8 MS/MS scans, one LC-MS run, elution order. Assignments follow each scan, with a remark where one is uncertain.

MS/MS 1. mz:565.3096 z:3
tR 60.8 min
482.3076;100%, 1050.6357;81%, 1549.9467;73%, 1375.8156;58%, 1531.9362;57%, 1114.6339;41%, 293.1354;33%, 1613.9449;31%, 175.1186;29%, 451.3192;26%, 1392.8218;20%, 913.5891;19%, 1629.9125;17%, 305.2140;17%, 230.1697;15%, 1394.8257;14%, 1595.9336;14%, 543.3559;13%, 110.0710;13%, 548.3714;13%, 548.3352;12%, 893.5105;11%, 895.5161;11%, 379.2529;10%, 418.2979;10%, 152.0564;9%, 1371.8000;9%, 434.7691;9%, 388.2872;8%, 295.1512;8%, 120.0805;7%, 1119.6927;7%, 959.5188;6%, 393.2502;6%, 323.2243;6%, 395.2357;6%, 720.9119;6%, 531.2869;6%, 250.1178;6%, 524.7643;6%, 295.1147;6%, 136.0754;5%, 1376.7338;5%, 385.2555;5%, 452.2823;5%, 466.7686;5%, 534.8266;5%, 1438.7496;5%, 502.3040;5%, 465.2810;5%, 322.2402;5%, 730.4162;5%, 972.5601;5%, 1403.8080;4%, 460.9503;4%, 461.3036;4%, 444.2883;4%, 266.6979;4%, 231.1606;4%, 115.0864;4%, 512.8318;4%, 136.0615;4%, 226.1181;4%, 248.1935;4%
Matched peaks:
482.3076 y4
1114.6339 b7-H3PO4
175.1186 y1
305.2140 tag ion
543.3559 b2-NH3
393.2502 b4++
385.2555 y3
466.7686 b5++
465.2810 y4-NH3
231.1606 b1++
Proposed sequence: (+304.21)-RVPQM(+15.99)VT(+79.97)PPLR (0.99)
Molecular formula: C65[13C]7H126N19[15N]2O21PS
Calculated mass: 1692.9071 Da
Mass error: -0.1 ppm
Observed mass: 1692.907 Da

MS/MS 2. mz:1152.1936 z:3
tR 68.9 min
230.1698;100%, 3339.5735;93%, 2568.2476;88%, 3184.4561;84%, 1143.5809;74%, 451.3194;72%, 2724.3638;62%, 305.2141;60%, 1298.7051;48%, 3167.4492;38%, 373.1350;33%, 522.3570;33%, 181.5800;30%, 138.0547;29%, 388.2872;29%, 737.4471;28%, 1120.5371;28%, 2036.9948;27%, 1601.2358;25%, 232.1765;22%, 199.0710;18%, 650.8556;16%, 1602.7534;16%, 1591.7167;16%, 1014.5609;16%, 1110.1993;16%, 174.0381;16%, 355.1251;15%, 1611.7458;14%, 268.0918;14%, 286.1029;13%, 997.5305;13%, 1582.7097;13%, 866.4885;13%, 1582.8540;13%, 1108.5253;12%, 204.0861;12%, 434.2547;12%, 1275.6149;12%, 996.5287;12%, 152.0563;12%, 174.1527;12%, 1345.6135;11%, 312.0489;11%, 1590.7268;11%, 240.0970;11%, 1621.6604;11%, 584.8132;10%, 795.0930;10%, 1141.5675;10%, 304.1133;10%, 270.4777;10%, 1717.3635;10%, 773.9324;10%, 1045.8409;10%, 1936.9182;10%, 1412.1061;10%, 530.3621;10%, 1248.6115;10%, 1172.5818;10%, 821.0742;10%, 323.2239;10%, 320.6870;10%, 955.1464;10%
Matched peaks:
451.3194 y1
305.2141 tag ion
1298.7051 y8
373.1350 b4-H2O
522.3570 y2
737.4471 y4
199.0710 b2-H2O
286.1029 b3-H2O
997.5305 y6-NH3 isotope
866.4885 y5
996.5287 y6-NH3
304.1133 b3
Proposed sequence: (+42.01)-SSSSSSS(+79.97)PK(+304.21)EETYEEDREFESQAK(+304.21) (0.55); (+42.01)-SSSS(+79.97)SSSPK(+304.21)EETYEEDREFESQAK(+304.21) (0.10); (+42.01)-SSSSSS(+79.97)SPK(+304.21)EETYEEDREFESQAK(+304.21) (0.05); (+42.01)-SSSSSSSPK(+304.21)EETY(+79.97)EEDREFESQAK(+304.21) (0.05)
Observed mass: 3453.559 Da

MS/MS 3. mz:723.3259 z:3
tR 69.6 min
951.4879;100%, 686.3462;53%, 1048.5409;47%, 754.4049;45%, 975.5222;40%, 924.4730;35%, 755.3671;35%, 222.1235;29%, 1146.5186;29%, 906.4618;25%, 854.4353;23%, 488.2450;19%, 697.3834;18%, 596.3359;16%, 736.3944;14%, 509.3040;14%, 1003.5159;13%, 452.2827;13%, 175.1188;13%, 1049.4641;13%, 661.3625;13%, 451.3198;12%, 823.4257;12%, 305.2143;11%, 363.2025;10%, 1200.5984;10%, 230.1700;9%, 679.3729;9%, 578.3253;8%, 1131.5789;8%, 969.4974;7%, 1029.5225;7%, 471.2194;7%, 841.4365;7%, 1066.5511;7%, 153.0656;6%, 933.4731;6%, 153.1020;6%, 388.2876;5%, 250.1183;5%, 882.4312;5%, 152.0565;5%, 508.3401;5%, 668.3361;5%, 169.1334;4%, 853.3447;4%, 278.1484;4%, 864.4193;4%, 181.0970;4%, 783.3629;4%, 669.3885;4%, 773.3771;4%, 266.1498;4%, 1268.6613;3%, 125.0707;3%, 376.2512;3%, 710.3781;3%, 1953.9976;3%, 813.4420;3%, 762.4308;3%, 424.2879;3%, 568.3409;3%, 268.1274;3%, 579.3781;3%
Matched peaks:
951.4879 y9-H3PO4
686.3462 y6
1048.5409 y10-H3PO4
754.4049 b5
924.4730 b7-H3PO4
755.3671 y7-H3PO4
1146.5186 y10
854.4353 y8-H3PO4
488.2450 y4
697.3834 b4
596.3359 b3
736.3944 b5-H2O
509.3040 b2
452.2827 b1
175.1188 y1
1049.4641 y9
823.4257 b6-H2O
305.2143 tag ion
679.3729 b4-H2O
578.3253 b3-H2O
471.2194 y4-NH3
841.4365 b6
668.3361 y6-H2O
853.3447 y7
669.3885 a4
813.4420 a6
424.2879 a1
568.3409 a3
Proposed sequence: (+304.21)-FGSTGST(+79.97)PPVS(+79.97)PTPSER (0.98)
Molecular formula: C81[13C]7H141N21[15N]2O36P2
Calculated mass: 2166.9560 Da
Mass error: -0.1 ppm
Observed mass: 2166.956 Da

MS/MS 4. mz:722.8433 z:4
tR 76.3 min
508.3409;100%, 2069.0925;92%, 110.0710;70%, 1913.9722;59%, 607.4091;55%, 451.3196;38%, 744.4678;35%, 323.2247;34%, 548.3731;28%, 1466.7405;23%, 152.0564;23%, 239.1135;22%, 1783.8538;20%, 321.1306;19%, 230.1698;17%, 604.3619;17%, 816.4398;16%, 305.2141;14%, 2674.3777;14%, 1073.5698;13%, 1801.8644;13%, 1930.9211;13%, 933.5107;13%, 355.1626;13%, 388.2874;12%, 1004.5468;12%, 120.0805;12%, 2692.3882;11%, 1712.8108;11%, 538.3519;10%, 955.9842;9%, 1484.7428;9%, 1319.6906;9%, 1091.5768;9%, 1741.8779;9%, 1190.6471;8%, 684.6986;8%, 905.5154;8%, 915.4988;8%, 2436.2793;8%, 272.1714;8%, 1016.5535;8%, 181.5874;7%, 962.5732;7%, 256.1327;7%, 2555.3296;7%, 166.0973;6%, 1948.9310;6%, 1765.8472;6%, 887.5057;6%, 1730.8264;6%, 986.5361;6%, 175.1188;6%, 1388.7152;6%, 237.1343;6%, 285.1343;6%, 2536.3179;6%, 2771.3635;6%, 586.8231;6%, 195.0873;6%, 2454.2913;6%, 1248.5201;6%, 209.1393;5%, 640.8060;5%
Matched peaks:
508.3409 y2
110.0710 immonium H
607.4091 y3
451.3196 y1
744.4678 y4
305.2141 tag ion
1073.5698 b8-H2O
933.5107 b6
1004.5468 b7
120.0805 immonium F
1319.6906 b10
1091.5768 b8
1190.6471 b9
905.5154 a6
915.4988 b6-H2O
962.5732 y6
986.5361 b7-H2O
1388.7152 b11-H3PO4
586.8231 b9-H2O++
Proposed sequence: (+304.21)-HTFSGVASVES(+79.97)S(+79.97)SGEAFHVGK(+304.21) (0.35); (+304.21)-HTFSGVASVES(+79.97)SS(+79.97)GEAFHVGK(+304.21) (0.35); (+304.21)-HTFSGVASVESS(+79.97)S(+79.97)GEAFHVGK(+304.21) (0.25)
Observed mass: 2887.344 Da

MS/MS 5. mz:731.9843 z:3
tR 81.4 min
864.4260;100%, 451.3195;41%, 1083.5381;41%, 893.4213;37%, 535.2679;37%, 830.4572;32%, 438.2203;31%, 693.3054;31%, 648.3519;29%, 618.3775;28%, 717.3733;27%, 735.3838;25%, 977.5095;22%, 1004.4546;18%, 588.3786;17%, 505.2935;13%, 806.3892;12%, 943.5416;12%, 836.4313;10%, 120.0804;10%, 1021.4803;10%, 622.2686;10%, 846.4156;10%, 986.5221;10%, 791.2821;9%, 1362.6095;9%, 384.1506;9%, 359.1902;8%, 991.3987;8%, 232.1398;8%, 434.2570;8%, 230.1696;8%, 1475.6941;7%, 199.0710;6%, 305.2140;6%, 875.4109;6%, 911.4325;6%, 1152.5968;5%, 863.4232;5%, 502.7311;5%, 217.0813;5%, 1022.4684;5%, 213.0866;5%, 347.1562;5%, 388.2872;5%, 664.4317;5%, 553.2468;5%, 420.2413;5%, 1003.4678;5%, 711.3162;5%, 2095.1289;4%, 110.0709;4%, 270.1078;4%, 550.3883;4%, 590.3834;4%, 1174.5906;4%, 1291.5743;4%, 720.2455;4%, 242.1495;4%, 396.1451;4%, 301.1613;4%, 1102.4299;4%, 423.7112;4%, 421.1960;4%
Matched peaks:
864.4260 b5
535.2679 b2
438.2203 y4-H3PO4
648.3519 b3
717.3733 b4-H2O
735.3838 b4
977.5095 b6
836.4313 a5
846.4156 b5-H2O
791.2821 y7-H3PO4
991.3987 y9-H3PO4
232.1398 y2
199.0710 int SE-H2O
305.2140 tag ion
217.0813 int SE
553.2468 y5-H3PO4
420.2413 b1
110.0709 immonium H
1174.5906 b8-H2O
720.2455 y6-H3PO4
242.1495 int IQ
396.1451 y7-H3PO4++
301.1613 y3-H3PO4
Proposed sequence: (+304.21)-DDISEIQSLAS(+79.97)DHS(+79.97)GR (0.95)
Molecular formula: C77[13C]7H139N23[15N]2O39P2
Calculated mass: 2192.9313 Da
Mass error: -0.1 ppm
Observed mass: 2192.931 Da

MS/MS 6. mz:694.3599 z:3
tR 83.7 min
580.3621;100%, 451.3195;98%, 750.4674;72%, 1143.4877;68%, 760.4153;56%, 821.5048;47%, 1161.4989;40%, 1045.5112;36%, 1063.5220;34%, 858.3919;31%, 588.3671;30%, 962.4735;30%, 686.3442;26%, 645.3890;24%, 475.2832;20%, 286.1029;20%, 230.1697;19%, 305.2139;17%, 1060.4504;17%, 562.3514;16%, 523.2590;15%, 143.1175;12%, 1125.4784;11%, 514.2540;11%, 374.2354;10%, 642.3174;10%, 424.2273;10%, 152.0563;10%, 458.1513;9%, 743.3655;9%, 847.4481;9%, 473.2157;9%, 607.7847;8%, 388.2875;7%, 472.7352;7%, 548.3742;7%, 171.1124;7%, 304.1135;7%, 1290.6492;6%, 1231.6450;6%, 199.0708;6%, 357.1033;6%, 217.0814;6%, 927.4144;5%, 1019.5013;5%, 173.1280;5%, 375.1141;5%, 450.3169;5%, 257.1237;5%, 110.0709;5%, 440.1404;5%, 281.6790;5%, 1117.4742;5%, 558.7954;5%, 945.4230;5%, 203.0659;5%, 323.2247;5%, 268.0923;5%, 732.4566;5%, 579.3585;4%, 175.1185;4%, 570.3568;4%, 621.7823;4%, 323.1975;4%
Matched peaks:
580.3621 y2
451.3195 y1
750.4674 y4
1143.4877 b8-H2O
760.4153 b5-H3PO4
821.5048 y5
1161.4989 b8
1063.5220 b8-H3PO4
858.3919 b5
588.3671 b3-H3PO4
962.4735 b7-H3PO4
686.3442 b3
645.3890 b4-H3PO4
475.2832 b2-H3PO4
286.1029 int SDT-H2O
305.2139 tag ion
1060.4504 b7
562.3514 y2-H2O
143.1175 int LG-CO
743.3655 b4
847.4481 b6-H3PO4
171.1124 int LG
304.1135 int SDT
1290.6492 b11-H3PO4
199.0708 int DT-H2O
217.0814 int DT
927.4144 b6-H2O
375.1141 int GDSD
281.6790 y2-H2O++
945.4230 b6
203.0659 int DS
732.4566 y4-H2O
Proposed sequence: (+304.21)-S(+79.97)TLGDSDTVAGLEK(+304.21) (0.90); (+304.21)-ST(+79.97)LGDSDTVAGLEK(+304.21) (0.10)
Molecular formula: C73[13C]14H148N17[15N]4O34P
Calculated mass: 2080.0586 Da
Mass error: -0.4 ppm
Observed mass: 2080.058 Da

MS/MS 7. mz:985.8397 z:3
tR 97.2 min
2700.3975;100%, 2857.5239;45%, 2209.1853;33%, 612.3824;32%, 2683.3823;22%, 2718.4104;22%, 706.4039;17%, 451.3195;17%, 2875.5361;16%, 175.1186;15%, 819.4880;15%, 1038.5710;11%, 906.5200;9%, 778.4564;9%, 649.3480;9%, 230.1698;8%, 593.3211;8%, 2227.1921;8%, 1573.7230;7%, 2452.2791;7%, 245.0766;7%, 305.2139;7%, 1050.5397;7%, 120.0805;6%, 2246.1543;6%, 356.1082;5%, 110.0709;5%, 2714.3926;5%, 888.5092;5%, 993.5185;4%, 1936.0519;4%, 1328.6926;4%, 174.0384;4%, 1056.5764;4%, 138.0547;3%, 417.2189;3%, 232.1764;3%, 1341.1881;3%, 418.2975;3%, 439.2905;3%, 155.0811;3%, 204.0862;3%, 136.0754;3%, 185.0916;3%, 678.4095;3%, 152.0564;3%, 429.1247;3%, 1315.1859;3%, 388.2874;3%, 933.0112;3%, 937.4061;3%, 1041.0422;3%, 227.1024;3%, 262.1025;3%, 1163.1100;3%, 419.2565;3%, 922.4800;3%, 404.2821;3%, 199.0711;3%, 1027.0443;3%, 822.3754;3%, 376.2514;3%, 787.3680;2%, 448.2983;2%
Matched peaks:
2209.1853 y21-H3PO4
612.3824 y6
175.1186 y1
1038.5710 y10-H3PO4
778.4564 y8-H3PO4
649.3480 b4
2452.2791 y24-H3PO4
305.2139 tag ion
1050.5397 b9
120.0805 immonium F
2246.1543 b19-H3PO4
993.5185 b8
1936.0519 y18-H3PO4
136.0754 immonium Y
933.0112 y17-H3PO4++
922.4800 b7
Proposed sequence: (+304.21)-TGADTTAAGPLFQQRPYPS(+79.97)PGAVLR (0.90)
Molecular formula: C122[13C]7H205N34[15N]2O41P
Calculated mass: 2954.4976 Da
Mass error: -0.1 ppm
Observed mass: 2954.497 Da

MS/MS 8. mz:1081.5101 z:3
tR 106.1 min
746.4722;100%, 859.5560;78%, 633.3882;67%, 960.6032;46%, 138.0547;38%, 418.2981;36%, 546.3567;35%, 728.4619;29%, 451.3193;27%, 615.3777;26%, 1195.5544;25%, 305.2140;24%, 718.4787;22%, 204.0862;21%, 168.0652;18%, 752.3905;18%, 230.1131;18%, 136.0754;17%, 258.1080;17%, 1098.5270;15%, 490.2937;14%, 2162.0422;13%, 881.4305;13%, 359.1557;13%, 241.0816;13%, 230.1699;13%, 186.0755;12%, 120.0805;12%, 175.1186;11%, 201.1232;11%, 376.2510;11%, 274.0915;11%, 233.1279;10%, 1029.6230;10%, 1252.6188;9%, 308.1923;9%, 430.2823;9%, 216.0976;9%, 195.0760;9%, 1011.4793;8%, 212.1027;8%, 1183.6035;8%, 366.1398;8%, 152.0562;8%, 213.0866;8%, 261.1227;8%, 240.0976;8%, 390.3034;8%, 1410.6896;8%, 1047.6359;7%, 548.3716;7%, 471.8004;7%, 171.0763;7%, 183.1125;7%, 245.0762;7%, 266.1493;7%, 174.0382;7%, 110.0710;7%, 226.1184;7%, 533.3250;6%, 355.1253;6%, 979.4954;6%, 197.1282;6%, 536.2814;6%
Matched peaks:
746.4722 b4
859.5560 b5
633.3882 b3
960.6032 b6
418.2981 b1
546.3567 b2
728.4619 b4-H2O
615.3777 b3-H2O
305.2140 tag ion
718.4787 a4
230.1131 int QE-CO
258.1080 int QE
201.1232 int SL
1029.6230 b7-H2O
216.0976 int QS
1183.6035 y11-H3PO4
240.0976 int QE-H2O
390.3034 a1
1047.6359 b7
183.1125 int SL-H2O
Proposed sequence: (+304.21)-LQSLLTSQENSSTTS(+79.97)PARNSLT(+79.97)QEVS (0.20); (+304.21)-LQSLLTSQENSSTTS(+79.97)PARNS(+79.97)LTQEVS (0.15); (+304.21)-LQSLLTSQENS(+79.97)STTSPARNSLT(+79.97)QEVS (0.05); (+304.21)-LQSLLTSQENS(+79.97)STTS(+79.97)PARNSLTQEVS (0.05)
Observed mass: 3241.508 Da

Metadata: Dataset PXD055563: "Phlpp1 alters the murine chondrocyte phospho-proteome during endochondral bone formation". Organism of origin: Mus musculus. Cell lysis in SDS/TEAB, S-trap trypsin digestion, TMTpro labelling, basic pH fractionation into 12 concatenated fractions; part analysed as total proteome, rest Fe-NTA phosphopeptide enriched; nanoLC C18 120 min gradient, Orbitrap Eclipse DDA. Recorded for this sample: material: chondrocytes; extract: phosphopeptide enriched (Fe-NTA); fraction: 02. The protease used was trypsin.